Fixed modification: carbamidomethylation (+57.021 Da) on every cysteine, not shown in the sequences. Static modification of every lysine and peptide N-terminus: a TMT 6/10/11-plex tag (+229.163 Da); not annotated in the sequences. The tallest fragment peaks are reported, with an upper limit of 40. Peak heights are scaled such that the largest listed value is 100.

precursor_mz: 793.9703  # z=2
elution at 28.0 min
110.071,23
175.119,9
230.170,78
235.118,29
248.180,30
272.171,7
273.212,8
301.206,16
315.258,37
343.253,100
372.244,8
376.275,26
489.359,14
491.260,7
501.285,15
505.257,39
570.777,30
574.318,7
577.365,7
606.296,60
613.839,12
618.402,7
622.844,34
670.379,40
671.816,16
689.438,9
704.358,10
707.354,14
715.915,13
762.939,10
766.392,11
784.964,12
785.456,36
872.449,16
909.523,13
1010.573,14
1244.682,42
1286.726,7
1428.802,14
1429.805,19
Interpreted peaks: y1 = 376.28, y2 = 489.36, y3 = 618.40, y4 = 689.44, y6 = 909.52, y7 = 1010.57, y8^2 = 574.32, y9 = 1244.68, y9^2 = 622.84, b1 = 343.25, b3 = 577.37, y9-18^2 = 613.84, a1 = 315.26, precursor-18^2 = 784.96, precursor-17^2 = 785.46, int(PH) = 235.12, imm. H = 110.07, whole tag = 230.17
Top candidate: LPHTGYAEIK
Confidence in the match: 0.99
Runners-up: none
PTMs: only the fixed ones
Explained intensity: 56%
Backbone bonds with an ion: 8 of 9
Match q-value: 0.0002
Precursor neutral mass: 1585.926 Da
Residues the ladder does not order: G5-Y6

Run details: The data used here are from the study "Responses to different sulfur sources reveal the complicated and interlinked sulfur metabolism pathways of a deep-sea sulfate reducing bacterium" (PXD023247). organism=Oceanidesulfovibrio marinus. Recorded for this sample: run type: fraction series; strain: CS1; material: cells. Protease used: trypsin. Instrument = Q Exactive Plus; fragmentation = HCD.